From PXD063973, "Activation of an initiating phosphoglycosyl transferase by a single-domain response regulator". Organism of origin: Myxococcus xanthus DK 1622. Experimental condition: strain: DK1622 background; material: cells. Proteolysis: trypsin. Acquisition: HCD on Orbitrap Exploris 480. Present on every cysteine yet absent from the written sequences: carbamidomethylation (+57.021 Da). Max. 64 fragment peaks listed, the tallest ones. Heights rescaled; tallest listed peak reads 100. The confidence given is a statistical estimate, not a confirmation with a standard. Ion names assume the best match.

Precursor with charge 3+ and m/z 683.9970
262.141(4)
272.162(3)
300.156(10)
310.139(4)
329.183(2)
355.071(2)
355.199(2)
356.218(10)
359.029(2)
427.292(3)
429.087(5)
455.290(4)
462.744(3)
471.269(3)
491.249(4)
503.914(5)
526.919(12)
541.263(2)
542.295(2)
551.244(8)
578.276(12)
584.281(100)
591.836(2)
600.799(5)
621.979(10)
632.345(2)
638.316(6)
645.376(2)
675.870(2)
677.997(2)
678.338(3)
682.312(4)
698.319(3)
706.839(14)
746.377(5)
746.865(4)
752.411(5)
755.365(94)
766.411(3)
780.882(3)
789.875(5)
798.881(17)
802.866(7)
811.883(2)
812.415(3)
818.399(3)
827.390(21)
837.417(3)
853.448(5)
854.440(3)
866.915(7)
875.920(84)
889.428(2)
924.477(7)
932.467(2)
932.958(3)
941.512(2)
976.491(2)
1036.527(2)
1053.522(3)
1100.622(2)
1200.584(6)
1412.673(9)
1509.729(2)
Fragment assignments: y2 = 262.141, y4 = 491.249, y6 = 766.411, y7 = 853.448, y8 = 924.477, y8²⁺ = 462.744, y9 = 1053.522, y10 = 1200.584, y10²⁺ = 600.799, y13 = 1509.729, y13²⁺ = 755.365, y14²⁺ = 798.881, y15²⁺ = 827.390, y16²⁺ = 875.920, y16³⁺ = 584.281, y17²⁺ = 932.467, y17³⁺ = 621.979, b3 = 300.156, b6 = 541.263, b7 = 638.316, b14 = 1412.673, b14²⁺ = 706.839, y14-H2O²⁺ = 789.875, y16-H2O²⁺ = 866.915, b14-NH3²⁺ = 698.319, a3 = 272.162, precursor-H2O³⁺ = 677.997, int PPD = 310.139, int LPGS = 355.199, int PGSPPD = 551.244, precursor-H2O³⁺ isotope = 678.338
Proposed peptides:
1. GELPGSPPDFEASKFTQDK	secure
PTMs: none
Elemental formula: C91H136N22O32
Calculated monoisotopic mass: 2048.9691 Da
Mass error: +0.0 ppm
Matched intensity: 79%
Backbone bonds with an ion: 14 of 18
Order not shown by the fragments: G1-E2, P8-D9, T16-Q17, D18-K19